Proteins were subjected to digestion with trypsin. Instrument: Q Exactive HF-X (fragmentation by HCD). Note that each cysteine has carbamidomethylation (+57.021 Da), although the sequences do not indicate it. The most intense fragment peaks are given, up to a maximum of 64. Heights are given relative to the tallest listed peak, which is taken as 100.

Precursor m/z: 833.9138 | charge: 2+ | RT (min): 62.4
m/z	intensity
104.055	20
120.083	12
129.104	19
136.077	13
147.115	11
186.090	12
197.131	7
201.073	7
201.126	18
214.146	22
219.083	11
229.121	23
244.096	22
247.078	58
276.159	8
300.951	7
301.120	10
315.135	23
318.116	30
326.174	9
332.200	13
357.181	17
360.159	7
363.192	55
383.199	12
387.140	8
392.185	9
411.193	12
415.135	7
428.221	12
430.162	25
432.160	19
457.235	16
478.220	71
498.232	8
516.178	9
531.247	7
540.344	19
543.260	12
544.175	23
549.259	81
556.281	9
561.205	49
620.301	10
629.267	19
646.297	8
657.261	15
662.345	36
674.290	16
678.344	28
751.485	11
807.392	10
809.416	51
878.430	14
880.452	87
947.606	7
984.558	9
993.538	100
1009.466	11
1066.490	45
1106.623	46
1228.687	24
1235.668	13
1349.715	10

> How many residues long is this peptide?
Peptide length = 15 residues.

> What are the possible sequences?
{"MDANEIIAFIAN[Deamidated]SEK": "secure, 99%"}

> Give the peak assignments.
104.055 is M immonium, 120.083 is F immonium, 129.104 is y(1)-H2O, 147.115 is y(1), 186.090 is internal AN, 219.083 is a(2), 244.096 is internal NE, 247.078 is b(2), 276.159 is y(2), 301.120 is internal DAN, 315.135 is internal ANE, 318.116 is b(3), 332.200 is internal IAF, 357.181 is internal NEI, 363.192 is y(3), 415.135 is b(4)-NH3, 428.221 is internal ANEI, 430.162 is internal DANE, 432.160 is b(4), 478.220 is y(4), 531.247 is y(5)-H2O, 544.175 is b(5)-NH3, 549.259 is y(5), 561.205 is b(5), 646.297 is a(6), 657.261 is b(6)-NH3, 662.345 is y(6), 674.290 is b(6), 809.416 is y(7), 880.452 is y(8), 993.538 is y(9), 1106.623 is y(10), 1235.668 is y(11), 1349.715 is y(12)